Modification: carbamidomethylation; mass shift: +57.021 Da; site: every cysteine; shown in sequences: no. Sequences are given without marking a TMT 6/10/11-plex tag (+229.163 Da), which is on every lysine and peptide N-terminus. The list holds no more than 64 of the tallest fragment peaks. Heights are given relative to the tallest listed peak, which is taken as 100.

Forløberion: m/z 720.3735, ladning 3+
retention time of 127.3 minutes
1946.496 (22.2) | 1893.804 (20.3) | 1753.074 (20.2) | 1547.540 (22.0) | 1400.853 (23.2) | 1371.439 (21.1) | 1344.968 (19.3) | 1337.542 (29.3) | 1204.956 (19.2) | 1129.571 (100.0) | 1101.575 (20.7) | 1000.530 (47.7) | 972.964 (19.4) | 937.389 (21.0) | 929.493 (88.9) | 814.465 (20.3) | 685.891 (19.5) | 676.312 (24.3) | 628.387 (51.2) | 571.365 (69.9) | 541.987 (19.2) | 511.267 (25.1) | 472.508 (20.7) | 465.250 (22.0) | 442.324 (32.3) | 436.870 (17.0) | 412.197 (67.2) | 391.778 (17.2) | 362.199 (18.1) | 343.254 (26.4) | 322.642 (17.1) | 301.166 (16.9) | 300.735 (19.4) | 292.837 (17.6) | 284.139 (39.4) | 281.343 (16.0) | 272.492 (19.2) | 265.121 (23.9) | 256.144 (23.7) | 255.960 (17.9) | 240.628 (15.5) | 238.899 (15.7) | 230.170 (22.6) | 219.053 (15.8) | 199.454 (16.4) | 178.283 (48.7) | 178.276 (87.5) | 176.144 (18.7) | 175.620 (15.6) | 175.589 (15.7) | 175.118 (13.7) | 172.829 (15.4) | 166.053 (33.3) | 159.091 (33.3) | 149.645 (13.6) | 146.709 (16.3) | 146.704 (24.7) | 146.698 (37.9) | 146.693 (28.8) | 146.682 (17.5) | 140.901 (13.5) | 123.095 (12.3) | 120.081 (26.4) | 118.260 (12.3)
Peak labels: 166.053 y1, 265.121 y2, 676.312 y5, 343.254 b1, 442.324 b2, 571.365 b3, 628.387 b4, 814.465 b5, 929.493 b6, 1000.530 b7, 1129.571 b8, 1101.575 a8, 412.197 internal PWQ, 511.267 internal PWQV, 159.091 imm. W, 230.170 whole tag
Interpretation: IVEGWDAEIGLAPWQVM[Oxidation]
Match probability: 0.99
Could also be: nothing close
PTMs: oxidation on M17
Formula: C97[13C]4H152N21[15N]O28S
Theoretical neutral mass: 2158.0972 Da
Backbone bonds with an ion: 11 of 16
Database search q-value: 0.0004
Order not fixed by the main ion series: I9-A12, P13-Q15

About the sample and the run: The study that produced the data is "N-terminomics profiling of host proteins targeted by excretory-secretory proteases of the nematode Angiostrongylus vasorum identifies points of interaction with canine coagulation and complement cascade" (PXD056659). Organisms in this study: Canis lupus familiaris and Angiostrongylus vasorum. The study asks which canine blood proteins are cleaved by excretory/secretory proteins (ESP, containing proteases) of the nematode Angiostrongylus vasorum. Plasma and serum from 5 healthy dogs were incubated with ESP or PBS. N-terminal peptides were enriched by TAILS with TMT10plex labelling, so each run holds all 10 samples of one material, injected in technical triplicate. The protease here was trypsin. Instrument used: Orbitrap Fusion Lumos. Fragmentation used: HCD.